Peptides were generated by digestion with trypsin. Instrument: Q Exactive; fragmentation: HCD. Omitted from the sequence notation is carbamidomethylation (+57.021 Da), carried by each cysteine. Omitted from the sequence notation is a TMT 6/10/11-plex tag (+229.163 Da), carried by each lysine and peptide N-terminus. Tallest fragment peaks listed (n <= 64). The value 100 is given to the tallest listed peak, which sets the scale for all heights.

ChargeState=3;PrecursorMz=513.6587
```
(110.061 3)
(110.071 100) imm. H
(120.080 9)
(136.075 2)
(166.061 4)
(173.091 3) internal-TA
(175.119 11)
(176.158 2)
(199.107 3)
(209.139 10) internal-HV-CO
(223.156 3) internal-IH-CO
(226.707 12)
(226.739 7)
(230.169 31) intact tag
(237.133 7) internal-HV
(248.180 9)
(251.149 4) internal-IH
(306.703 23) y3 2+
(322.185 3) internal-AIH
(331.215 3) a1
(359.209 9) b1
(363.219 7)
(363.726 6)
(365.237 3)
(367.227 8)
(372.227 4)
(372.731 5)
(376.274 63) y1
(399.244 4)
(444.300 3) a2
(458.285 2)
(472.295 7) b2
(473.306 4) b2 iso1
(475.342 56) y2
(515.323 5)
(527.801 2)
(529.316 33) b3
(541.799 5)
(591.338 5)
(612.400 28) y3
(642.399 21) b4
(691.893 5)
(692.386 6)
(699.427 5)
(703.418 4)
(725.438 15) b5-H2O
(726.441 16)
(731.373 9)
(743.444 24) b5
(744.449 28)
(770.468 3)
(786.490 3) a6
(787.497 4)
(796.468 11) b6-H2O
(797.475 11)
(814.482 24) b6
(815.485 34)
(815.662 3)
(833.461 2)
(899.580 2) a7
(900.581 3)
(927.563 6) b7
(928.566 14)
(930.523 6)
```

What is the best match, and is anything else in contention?
ELGITAIHVK
P(correct): 0.99

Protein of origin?
Small ribosomal subunit protein uS11x (RPS14C, P42036), residues 86 to 95; the same sequence is also encoded elsewhere (other genes: 3).

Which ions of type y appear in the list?
y1, y2 and y3.